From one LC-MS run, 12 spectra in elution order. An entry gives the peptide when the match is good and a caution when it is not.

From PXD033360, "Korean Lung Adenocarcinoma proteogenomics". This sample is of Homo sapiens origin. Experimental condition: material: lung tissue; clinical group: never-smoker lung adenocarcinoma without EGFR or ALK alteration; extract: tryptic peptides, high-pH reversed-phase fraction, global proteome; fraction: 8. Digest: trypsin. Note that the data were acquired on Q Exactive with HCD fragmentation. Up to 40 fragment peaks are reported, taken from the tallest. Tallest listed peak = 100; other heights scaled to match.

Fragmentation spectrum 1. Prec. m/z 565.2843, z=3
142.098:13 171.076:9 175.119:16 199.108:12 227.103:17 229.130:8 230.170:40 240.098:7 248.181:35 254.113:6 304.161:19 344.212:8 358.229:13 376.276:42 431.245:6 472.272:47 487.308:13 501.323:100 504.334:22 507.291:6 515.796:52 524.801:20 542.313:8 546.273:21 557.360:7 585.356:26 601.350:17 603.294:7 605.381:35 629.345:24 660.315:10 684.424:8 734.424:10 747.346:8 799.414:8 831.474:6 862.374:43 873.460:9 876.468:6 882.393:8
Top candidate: [+229.1629]-NSDGGSDPETQK[+229.1629] isolated at M+1 [strong, 90%]
Share of listed intensity explained: 35%; From protein: WW domain-binding protein 4 (WBP4, O75554); Taxon: Homo sapiens; Order not shown by the fragments: none
Fragment assignments: 230.17 is whole tag, 344.21 is b1+, 376.28 is y1+, 431.25 is b2+, 487.31 is y2-NH3+, 504.33 is y2+, 546.27 is b3+, 603.29 is b4+, 605.38 is y3+, 660.32 is b5+, 734.42 is y4+, 747.35 is b6+, 831.47 is y5+, 862.37 is b7+

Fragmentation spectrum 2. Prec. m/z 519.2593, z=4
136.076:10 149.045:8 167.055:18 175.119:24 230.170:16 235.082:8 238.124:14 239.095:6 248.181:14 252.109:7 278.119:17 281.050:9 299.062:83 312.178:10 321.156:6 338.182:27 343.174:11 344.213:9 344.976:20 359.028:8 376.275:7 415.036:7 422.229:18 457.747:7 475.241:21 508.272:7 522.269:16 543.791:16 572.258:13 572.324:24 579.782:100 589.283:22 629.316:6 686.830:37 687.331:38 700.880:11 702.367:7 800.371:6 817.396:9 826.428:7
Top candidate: [+229.1629]-NLDRDAEDVDLNHYR [very strong, 99%]
Share of listed intensity explained: 65%; From protein: Protein phosphatase 1 regulatory subunit 7 (PPP1R7, Q15435); Taxon: Homo sapiens; Termini: one end was not made by the enzyme; Order not shown by the fragments: L2-D3, R4-D5
Fragment assignments: 136.08 is Y immonium, 175.12 is y1+, 230.17 is whole tag, 238.12 is y3++, 252.11 is int NH, 321.16 is y2-NH3+, 338.18 is y2+, 343.17 is y5-NH3++, 344.21 is b1+, 422.23 is b5++, 457.75 is b6++, 475.24 is y3+, 522.27 is b7++, 572.26 is y4-NH3+, 572.32 is b3+, 579.78 is b8++, 589.28 is y4+, 629.32 is b9++, 686.83 is b10++, 687.33 is b10++ iso1, 702.37 is y5+, 800.37 is y6-NH3+, 817.40 is y6+, 826.43 is b5-NH3+

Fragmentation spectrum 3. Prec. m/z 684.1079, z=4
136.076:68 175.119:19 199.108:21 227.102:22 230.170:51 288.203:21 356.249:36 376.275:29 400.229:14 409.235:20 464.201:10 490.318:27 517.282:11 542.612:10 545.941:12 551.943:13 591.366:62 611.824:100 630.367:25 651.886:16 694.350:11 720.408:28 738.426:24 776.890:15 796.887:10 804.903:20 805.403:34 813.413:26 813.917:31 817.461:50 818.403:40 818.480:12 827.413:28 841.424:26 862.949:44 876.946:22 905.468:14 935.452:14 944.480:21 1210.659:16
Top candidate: [+229.1629]-RFQEDREFSAGTVYPETNK[+229.1629] isolated at M+1 [very strong, 99%]
Share of listed intensity explained: 45%; From protein: NEDD4-binding protein 1 (N4BP1, O75113); Taxon: Homo sapiens; Order not shown by the fragments: R1-D5, R6-G11
Fragment assignments: 136.08 is Y immonium, 230.17 is whole tag, 376.28 is y1+, 400.23 is y5-H2O++, 409.24 is y5++, 490.32 is y2+, 551.94 is b12+++, 591.37 is y3+, 720.41 is y4+, 776.89 is b11++, 817.46 is y5+, 818.40 is b12-H2O++, 827.41 is b12++, 876.95 is b13++, 905.47 is b5+

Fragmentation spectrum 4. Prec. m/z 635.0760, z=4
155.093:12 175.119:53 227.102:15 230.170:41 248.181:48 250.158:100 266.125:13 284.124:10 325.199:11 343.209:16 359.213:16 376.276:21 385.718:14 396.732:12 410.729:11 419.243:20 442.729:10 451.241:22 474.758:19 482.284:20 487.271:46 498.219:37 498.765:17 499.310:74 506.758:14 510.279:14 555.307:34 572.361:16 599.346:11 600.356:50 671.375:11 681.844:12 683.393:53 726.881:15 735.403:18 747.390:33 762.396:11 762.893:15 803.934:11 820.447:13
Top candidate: [+229.1629]-EQLM[+15.9949]HQAVEDLPEGVDPARR isolated at M+2 [very strong, 99%]
Share of listed intensity explained: 74%; From protein: Villin-like protein (VILL, O15195); Taxon: Homo sapiens; Order not shown by the fragments: V8-D10, P12-E13, G14-D16, P17-R19
Fragment assignments: 175.12 is y1+, 227.10 is int PE, 230.17 is whole tag, 250.16 is y4++, 266.13 is int HQ, 284.12 is int PEG, 325.20 is int PAR, 359.21 is b1+, 385.72 is y7++, 442.73 is b5++, 482.28 is y4-NH3+, 487.27 is b2+, 498.22 is int PEGVD, 498.77 is y9++, 499.31 is y4+, 506.76 is b6++, 555.31 is y10++, 572.36 is a3+, 600.36 is b3+, 683.39 is b4-CH4SO+, 726.88 is y13++, 747.39 is b4+, 762.40 is y14++, 762.89 is y14++ iso1, 820.45 is b5-CH4SO+

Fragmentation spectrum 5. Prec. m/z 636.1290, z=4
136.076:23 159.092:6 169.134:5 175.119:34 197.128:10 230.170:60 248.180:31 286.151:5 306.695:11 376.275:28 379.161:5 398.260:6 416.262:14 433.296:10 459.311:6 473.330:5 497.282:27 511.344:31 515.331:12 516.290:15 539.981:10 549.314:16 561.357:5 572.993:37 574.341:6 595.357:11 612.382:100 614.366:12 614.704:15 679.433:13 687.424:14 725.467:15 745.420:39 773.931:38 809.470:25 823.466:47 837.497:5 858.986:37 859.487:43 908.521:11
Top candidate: [+229.1629]-TTRK[+229.1629]EQTADGVAVIPVLQR isolated at M+1 [very strong, 99%]
Share of listed intensity explained: 70%; From protein: ADP-sugar pyrophosphatase (NUDT5, Q9UKK9); Taxon: Homo sapiens; Order not shown by the fragments: T1-D9, L17-Q18
Fragment assignments: 169.13 is int PV-CO, 175.12 is y1+, 197.13 is int PV, 230.17 is whole tag, 286.15 is y2-NH3+, 306.70 is y5++, 416.26 is y3+, 497.28 is b9+++, 515.33 is y4+, 516.29 is b10+++, 549.31 is b11+++, 572.99 is b12+++, 595.36 is y5-NH3+, 612.38 is y5+, 725.47 is y6+, 745.42 is b9++, 773.93 is b10++, 823.47 is b11++, 858.99 is b12++, 859.49 is b12++ iso1, 908.52 is b13++

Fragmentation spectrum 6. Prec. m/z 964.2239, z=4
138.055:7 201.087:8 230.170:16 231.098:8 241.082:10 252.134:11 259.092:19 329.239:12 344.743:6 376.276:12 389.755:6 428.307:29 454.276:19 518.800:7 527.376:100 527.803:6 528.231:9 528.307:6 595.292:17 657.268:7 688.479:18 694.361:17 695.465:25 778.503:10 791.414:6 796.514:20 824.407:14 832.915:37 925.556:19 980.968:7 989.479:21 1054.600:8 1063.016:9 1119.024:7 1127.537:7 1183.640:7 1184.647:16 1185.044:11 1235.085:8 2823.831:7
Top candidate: [+229.1629]-VVVPATEEEAEVDEFPTDGEMSAQEEDRRK[+229.1629] isolated at M+3 [very strong, 99%]
Share of listed intensity explained: 80%; From protein: Pescadillo homolog (PES1, O00541); Taxon: Homo sapiens; Order not shown by the fragments: P4-A5, A10-V12, P16-D18, G19-D27
Fragment assignments: 201.09 is int EA, 230.17 is whole tag, 231.10 is int TE, 241.08 is int EE-H2O, 259.09 is int EE, 329.24 is b1+, 344.74 is y3++, 376.28 is y1+, 428.31 is b2+, 527.38 is b3+, 528.23 is int PATEE, 657.27 is int PATEEE, 688.48 is y3+, 695.47 is b5+, 778.50 is b6-H2O+, 796.51 is b6+, 824.41 is y12-NH3++, 832.92 is y12++, 925.56 is b7+, 980.97 is y15-NH3++, 989.48 is y15++, 1054.60 is b8+, 1063.02 is y16++, 1119.02 is y17-NH3++, 1127.54 is y17++, 1183.64 is b9+, 1184.65 is b9+ iso1, 1185.04 is y18++

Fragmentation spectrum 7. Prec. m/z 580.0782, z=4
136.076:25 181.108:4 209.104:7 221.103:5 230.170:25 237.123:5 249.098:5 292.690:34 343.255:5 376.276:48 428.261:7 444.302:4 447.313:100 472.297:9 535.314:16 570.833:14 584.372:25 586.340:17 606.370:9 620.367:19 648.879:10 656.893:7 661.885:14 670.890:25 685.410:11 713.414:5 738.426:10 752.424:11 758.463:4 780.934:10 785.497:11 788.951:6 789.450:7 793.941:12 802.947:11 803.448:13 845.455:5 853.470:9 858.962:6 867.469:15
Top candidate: [+229.1629]-LENVIRDAVTYTEHAK[+229.1629] [very strong, 99%]
Share of listed intensity explained: 81%; From protein: Histone H4 (H4C1, P62805); Taxon: Homo sapiens; Termini: one end was not made by the enzyme; Order not shown by the fragments: I5-D7
Fragment assignments: 136.08 is Y immonium, 181.11 is int HA-CO, 209.10 is int HA, 230.17 is whole tag, 292.69 is y3++, 343.26 is b1+, 376.28 is y1+, 444.30 is a2+, 447.31 is y2+, 472.30 is b2+, 535.31 is b7++, 570.83 is b8++, 584.37 is y3+, 586.34 is b3+, 620.37 is b9++, 661.89 is b10-H2O++, 670.89 is b10++, 685.41 is b4+, 713.41 is y4+, 752.42 is b11++, 793.94 is b12-H2O++, 802.95 is b12++, 803.45 is b12++ iso1, 858.96 is b13-NH3++, 867.47 is b13++

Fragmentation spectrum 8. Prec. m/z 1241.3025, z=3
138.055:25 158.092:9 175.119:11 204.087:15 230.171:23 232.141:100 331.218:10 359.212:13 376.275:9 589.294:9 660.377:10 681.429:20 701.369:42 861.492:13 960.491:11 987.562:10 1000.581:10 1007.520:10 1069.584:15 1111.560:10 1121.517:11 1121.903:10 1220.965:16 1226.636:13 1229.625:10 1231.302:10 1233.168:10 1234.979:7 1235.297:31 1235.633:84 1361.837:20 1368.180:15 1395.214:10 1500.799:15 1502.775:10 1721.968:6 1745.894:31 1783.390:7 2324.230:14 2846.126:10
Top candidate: unassigned

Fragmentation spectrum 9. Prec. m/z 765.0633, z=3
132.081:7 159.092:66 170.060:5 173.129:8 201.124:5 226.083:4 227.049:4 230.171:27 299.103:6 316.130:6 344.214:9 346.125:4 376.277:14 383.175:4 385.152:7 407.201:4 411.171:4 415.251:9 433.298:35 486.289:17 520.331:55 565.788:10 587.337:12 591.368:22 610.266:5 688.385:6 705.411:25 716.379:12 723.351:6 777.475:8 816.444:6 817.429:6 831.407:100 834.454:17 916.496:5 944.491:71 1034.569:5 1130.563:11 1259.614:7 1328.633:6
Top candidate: [+229.1629]-NAATEDLWESLENASGK[+229.1629] [very strong, 99%]
Share of listed intensity explained: 88%; From protein: Puromycin-sensitive aminopeptidase (NPEPPS, P55786); Taxon: Homo sapiens; Order not shown by the fragments: S10-L11
Fragment assignments: 159.09 is W immonium, 173.13 is int SL-CO, 201.12 is int SL, 230.17 is whole tag, 316.13 is int WE, 344.21 is b1+, 346.13 is int TED, 376.28 is y1+, 415.25 is b2+, 433.30 is y2+, 486.29 is b3+, 520.33 is y3+, 587.34 is b4+, 591.37 is y4+, 688.39 is y5-NH3+, 705.41 is y5+, 716.38 is b5+, 816.44 is y6-H2O+, 817.43 is y6-NH3+, 831.41 is b6+, 834.45 is y6+, 916.50 is a7+, 944.49 is b7+, 1034.57 is y8+, 1130.56 is b8+, 1259.61 is b9+, 1328.63 is b10-H2O+

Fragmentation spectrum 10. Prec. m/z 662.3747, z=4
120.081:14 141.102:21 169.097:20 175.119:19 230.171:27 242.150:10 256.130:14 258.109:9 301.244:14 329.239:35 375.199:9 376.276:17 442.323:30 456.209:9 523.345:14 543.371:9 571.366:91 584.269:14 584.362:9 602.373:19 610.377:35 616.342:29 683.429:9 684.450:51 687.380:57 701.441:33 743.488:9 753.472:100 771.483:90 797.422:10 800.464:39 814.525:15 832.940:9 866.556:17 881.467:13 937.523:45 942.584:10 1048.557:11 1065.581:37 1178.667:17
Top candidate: [+229.1629]-VLELSIPASAEQIQHLAGAIAER isolated at M+1 [very strong, 99%]
Share of listed intensity explained: 83%; From protein: Laminin subunit beta-2 (LAMB2, P55268); Taxon: Homo sapiens; Order not shown by the fragments: S9-Q12, G18-I20, A21-E22
Fragment assignments: 141.10 is int PA-CO, 169.10 is int PA, 175.12 is y1+, 230.17 is whole tag, 242.15 is int QI, 256.13 is int PAS, 258.11 is int EQ, 301.24 is a1+, 329.24 is b1+, 375.20 is y3+, 442.32 is b2+, 456.21 is int PASAE, 543.37 is a3+, 571.37 is b3+, 584.27 is int PASAEQ, 616.34 is y6+, 684.45 is b4+, 687.38 is y7+, 743.49 is a5+, 753.47 is b5-H2O+, 771.48 is b5+, 797.42 is y15++, 800.46 is y8+, 832.94 is y16++, 866.56 is b6-H2O+, 881.47 is y17++, 937.52 is y9+, 1048.56 is y10-NH3+, 1065.58 is y10+, 1178.67 is y11+

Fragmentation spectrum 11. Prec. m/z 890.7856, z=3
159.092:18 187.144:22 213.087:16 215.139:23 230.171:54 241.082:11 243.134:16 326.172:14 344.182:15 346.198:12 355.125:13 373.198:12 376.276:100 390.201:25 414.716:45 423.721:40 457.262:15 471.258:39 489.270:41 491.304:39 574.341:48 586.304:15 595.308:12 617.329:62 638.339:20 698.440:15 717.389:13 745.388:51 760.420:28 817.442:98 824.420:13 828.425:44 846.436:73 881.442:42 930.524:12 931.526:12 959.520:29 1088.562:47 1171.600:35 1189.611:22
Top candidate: [+229.1629]-C[+57.0215]VQQTIETIEENIGWM[+15.9949]DK[+229.1629] isolated at M+2 [very strong, 98%]
Share of listed intensity explained: 84%; From protein: Endoplasmic reticulum aminopeptidase 1 (ERAP1, Q9NZ08); Taxon: Homo sapiens; Order not shown by the fragments: I9-I13
Fragment assignments: 159.09 is W immonium, 187.14 is int TI-CO, 215.14 is int TI, 230.17 is whole tag, 243.13 is int IE, 326.17 is int TIE-H2O, 344.18 is int TIE, 376.28 is y1+, 390.20 is b1+, 471.26 is b2-H2O+, 489.27 is b2+, 491.30 is y2+, 574.34 is y3-CH4SO+, 617.33 is b3+, 638.34 is y3+, 717.39 is a4+, 745.39 is b4+, 760.42 is y4-CH4SO+, 817.44 is y5-CH4SO+, 824.42 is y4+, 828.43 is b5-H2O+, 846.44 is b5+, 881.44 is y5+, 930.52 is y6-CH4SO+, 931.53 is a6+, 959.52 is b6+, 1088.56 is b7+, 1171.60 is b8-H2O+, 1189.61 is b8+

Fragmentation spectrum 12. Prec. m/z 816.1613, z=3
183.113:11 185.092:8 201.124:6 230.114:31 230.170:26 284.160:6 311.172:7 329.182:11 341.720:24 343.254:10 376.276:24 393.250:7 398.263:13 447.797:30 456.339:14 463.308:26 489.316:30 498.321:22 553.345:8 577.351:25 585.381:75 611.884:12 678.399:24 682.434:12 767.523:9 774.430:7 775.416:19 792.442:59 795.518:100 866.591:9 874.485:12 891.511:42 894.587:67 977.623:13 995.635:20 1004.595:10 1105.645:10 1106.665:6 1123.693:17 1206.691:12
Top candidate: [+229.1629]-IEIPLPFGGK[+229.1629]SSRDLK[+229.1629] isolated at M+2 [weak, 60%]
Fragment assignments: 230.17 is whole tag, 343.25 is b1+, 376.28 is y1+, 585.38 is b3+, 682.43 is b4+, 767.52 is a5+, 795.52 is b5+